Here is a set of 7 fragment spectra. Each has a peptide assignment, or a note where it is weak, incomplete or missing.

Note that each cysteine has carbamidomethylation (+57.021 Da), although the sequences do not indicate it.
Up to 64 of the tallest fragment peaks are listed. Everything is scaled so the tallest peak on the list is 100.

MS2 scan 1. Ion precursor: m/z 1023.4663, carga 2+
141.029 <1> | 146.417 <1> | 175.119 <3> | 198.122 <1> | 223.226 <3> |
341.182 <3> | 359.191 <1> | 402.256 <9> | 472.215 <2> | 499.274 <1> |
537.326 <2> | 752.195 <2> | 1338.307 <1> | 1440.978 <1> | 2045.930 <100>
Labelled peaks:
175.12  y1
402.26  y3
359.19  b4
499.27  y4-H2O
341.18  b4-H2O
472.22  b5-H2O
2045.93  prec
Best hit: SVATMMYGTVETEEDRAR 0.60

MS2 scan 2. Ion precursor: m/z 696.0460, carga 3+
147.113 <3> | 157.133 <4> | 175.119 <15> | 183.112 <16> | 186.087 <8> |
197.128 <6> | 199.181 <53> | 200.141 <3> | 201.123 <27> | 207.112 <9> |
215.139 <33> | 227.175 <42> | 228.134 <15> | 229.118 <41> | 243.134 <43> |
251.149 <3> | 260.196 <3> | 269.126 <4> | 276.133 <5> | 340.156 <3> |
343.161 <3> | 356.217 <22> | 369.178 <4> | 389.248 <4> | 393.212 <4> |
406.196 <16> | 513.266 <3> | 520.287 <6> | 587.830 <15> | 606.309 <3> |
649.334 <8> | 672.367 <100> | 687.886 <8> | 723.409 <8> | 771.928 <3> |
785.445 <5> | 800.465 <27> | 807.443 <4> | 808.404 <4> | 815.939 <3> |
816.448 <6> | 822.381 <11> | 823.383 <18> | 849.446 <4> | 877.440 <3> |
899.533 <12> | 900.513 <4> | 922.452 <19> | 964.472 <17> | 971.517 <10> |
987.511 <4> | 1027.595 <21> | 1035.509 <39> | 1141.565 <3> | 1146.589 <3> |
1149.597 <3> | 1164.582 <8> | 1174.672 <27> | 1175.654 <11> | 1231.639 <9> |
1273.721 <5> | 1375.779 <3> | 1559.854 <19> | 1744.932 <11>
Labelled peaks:
175.12  y1
389.25  y3
672.37  y6
800.47  y7
899.53  y8
1027.60  y9
1174.67  y10
587.83  y10^2
1273.72  y11
687.89  y12^2
723.41  y13^2
1559.85  y14
815.94  y15^2
1744.93  y16
229.12  b2
849.45  b16^2
771.93  y14-NH3^2
807.44  y15-NH3^2
201.12  a2
186.09  internal-NA
197.13  internal-LT-H2O
200.14  internal-LN-CO
215.14  internal-LT
228.13  internal-LN
243.13  internal-EL
276.13  internal-FQ
343.16  internal-DLN
816.45  y15^2 13C
Best hit: LDLNANATVFQVKPGELTR 0.99

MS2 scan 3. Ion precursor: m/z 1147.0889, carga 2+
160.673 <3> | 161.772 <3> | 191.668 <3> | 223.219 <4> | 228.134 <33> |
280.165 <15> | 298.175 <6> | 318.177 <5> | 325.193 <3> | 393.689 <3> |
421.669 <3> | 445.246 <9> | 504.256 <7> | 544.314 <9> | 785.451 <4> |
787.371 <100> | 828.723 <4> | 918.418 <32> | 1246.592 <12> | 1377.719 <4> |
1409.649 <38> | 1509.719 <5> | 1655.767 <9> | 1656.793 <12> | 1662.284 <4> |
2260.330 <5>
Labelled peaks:
318.18  y3
504.26  y4
787.37  y7
918.42  y8
1246.59  y12
1409.65  y13
1655.77  y15
228.13  b2
785.45  b7
280.17  internal-LPS-H2O
298.18  internal-LPS
445.25  internal-PSIF
544.31  internal-PSIFV
Best hit: LNLPSIFVYGGTIMPGEWNGK 0.90

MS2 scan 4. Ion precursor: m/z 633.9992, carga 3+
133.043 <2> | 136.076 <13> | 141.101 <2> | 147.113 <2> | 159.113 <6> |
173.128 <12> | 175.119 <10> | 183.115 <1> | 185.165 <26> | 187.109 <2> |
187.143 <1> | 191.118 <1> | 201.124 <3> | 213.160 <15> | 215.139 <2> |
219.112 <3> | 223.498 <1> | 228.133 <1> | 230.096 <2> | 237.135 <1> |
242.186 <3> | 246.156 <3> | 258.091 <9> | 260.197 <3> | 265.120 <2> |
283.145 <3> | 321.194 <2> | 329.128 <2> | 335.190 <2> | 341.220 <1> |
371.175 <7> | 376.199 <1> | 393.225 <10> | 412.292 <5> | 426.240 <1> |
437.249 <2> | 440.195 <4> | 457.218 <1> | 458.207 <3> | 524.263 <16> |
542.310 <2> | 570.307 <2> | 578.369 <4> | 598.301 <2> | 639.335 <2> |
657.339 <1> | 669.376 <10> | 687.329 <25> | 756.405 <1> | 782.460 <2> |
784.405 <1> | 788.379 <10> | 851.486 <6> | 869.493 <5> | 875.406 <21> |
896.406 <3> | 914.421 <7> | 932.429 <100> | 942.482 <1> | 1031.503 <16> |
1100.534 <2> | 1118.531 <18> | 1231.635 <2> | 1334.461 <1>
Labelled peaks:
175.12  y1
246.16  y2
393.23  y3
524.26  y4
687.33  y5
788.38  y6
875.41  y7
932.43  y8
1031.50  y9
1118.53  y10
213.16  b2
412.29  b4
669.38  b6
335.19  b6^2
782.46  b7
869.49  b8
376.20  y3-NH3
914.42  y8-H2O
458.21  y8-NH3^2
851.49  b8-H2O
426.24  b8-H2O^2
185.17  a2
159.11  internal-SV-CO
173.13  internal-IS-CO
183.12  internal-IS-H2O
187.11  internal-SV
191.12  internal-FA-CO
201.12  internal-IS
219.11  internal-FA
230.10  internal-PC-CO
242.19  internal-LK
258.09  internal-PC
265.12  internal-TY
329.13  internal-APC
371.18  internal-PCI
133.04  C(cam) immonium
136.08  Y immonium
Best hit: VLKAPCISVGSTYMFAR 0.99

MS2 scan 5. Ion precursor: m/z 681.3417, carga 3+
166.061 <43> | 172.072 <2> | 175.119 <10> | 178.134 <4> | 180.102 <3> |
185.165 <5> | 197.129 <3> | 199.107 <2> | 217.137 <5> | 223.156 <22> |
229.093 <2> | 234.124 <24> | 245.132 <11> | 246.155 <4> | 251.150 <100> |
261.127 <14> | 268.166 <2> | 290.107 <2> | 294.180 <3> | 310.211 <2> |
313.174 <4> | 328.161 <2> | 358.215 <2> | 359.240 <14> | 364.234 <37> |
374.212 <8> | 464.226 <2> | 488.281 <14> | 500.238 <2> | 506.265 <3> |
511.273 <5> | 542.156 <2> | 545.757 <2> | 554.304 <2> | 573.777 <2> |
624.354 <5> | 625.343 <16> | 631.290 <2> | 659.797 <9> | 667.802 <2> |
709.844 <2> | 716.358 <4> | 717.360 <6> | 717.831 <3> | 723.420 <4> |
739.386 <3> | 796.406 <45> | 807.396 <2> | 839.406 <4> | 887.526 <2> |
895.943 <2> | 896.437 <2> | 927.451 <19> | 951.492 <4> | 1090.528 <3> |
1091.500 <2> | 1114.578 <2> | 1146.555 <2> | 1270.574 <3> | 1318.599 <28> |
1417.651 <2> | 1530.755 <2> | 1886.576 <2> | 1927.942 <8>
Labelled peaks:
175.12  y1
246.16  y2
359.24  y3
488.28  y4
625.34  y5
313.17  y5^2
739.39  y6
796.41  y7
927.45  y8
464.23  y8^2
1090.53  y9
545.76  y9^2
631.29  y11^2
1318.60  y12
659.80  y12^2
1417.65  y13
1530.76  y14
839.41  y15^2
895.94  y16^2
1927.94  y17
251.15  b2
364.23  b3
511.27  b4
624.35  b5
723.42  b6
951.49  b9
1114.58  b10
807.40  y15-CH4SO^2
223.16  a2
172.07  internal-GN
229.09  internal-GGN
261.13  internal-LM[Oxidation]
328.16  internal-VGGN
374.21  internal-LM[Oxidation]L
896.44  y16^2 13C
Best hit: IHLM[Oxidation]LVGGNYMGNHELAR via the M+1 peak 0.90

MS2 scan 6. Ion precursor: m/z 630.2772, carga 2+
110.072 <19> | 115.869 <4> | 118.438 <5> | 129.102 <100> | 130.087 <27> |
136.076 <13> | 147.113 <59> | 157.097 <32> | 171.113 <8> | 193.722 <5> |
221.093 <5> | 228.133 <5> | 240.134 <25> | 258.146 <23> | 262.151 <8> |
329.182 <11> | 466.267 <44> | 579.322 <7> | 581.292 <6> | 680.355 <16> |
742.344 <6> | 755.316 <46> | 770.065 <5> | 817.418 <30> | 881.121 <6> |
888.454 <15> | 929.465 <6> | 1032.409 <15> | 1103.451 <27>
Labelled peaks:
262.15  y2
755.32  y6
1032.41  y9
1103.45  y10
157.10  b2
228.13  b3
129.10  a2
171.11  internal-VA
221.09  internal-GY
136.08  Y immonium
Best hit: GVAGGYGCFESR 0.90

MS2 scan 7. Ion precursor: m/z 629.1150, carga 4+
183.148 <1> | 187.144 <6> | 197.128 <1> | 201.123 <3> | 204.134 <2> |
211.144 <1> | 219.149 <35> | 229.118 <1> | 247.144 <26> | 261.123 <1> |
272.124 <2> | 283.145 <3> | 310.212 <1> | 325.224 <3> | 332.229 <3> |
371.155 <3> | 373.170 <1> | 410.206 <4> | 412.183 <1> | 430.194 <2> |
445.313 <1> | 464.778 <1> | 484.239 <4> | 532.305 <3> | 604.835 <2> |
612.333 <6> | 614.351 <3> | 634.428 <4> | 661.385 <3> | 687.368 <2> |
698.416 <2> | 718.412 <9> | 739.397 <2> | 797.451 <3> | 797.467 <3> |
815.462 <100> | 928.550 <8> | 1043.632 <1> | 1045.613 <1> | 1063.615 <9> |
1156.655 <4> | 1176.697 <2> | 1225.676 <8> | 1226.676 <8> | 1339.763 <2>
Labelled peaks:
204.13  y2
332.23  y3
445.31  y4
661.39  y6
718.41  y7
815.46  y8
928.55  y9
464.78  y9^2
1156.66  y11
247.14  b2
410.21  b3
1043.63  b9
797.45  y8-H2O
1339.76  b13-H2O
219.15  a2
183.15  internal-PI-CO
197.13  internal-PV
201.12  internal-DI-CO
211.14  internal-PI
229.12  internal-DI
261.12  internal-YP
272.12  internal-GVD
310.21  internal-PIV
325.22  internal-PVK
371.16  internal-PGSE
373.17  internal-TGVD
484.24  internal-PGSEL
612.33  internal-PGSELK
634.43  internal-PVKPIV
Best hit: VFYPVKPIVGTGVDILPGSELKGK 0.90

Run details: The sample originates from Nitrososphaera viennensis EN76. Cleavage enzyme: trypsin. The peptides were measured on Q Exactive Plus. Charge deconvolution was applied to those fragments whose charge was readable.